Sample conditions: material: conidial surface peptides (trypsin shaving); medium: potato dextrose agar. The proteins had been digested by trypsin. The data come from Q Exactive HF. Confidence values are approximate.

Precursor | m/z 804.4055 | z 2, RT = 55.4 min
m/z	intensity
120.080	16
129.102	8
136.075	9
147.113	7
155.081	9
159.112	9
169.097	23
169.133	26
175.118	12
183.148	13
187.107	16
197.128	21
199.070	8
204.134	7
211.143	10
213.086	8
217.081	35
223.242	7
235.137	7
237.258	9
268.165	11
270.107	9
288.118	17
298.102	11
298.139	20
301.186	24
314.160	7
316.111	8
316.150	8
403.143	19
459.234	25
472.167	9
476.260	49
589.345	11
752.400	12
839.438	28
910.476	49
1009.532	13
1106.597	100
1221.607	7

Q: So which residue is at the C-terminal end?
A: Arginine, written R.

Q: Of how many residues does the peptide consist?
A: 15 residues long.

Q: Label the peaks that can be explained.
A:
mz,ion
175.12,y1+ +R
476.26,y4+ +PGF
589.35,y5+ +L
752.40,y6+ +Y
839.44,y7+ +S
910.48,y8+ +A
1106.60,y10+ +PV
187.11,b2+ +VS
316.15,b3+ +E
459.23,y4-NH3+
169.10,b2-H2O+
298.14,b3-H2O+
159.11,a2+
155.08,internal PG
169.13,internal PV-CO
183.15,internal LP-CO
197.13,internal PV
199.07,internal SE-H2O
211.14,internal LP
213.09,internal DP
217.08,internal SE
268.17,internal PVA
270.11,internal SEA-H2O
288.12,internal SEA
298.10,internal EAD-H2O
316.11,internal EAD
403.14,internal SEAD
120.08,imm(F)
136.08,imm(Y)

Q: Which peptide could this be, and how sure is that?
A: VSEADPVASYLPGFR
Conf.: confident
Alternatives: none close

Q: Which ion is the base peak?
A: mz=1106.597; ion=y10+; description=the last 10 residues (PVASYLPGFR), charge 1+

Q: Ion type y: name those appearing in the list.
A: y1, y4, y5, y6, y7, y8 and y10.

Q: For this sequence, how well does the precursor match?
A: From the calculated m/z, 804.4068, an error of -1.7 ppm follows.

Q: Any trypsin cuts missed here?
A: Missed sites: 0.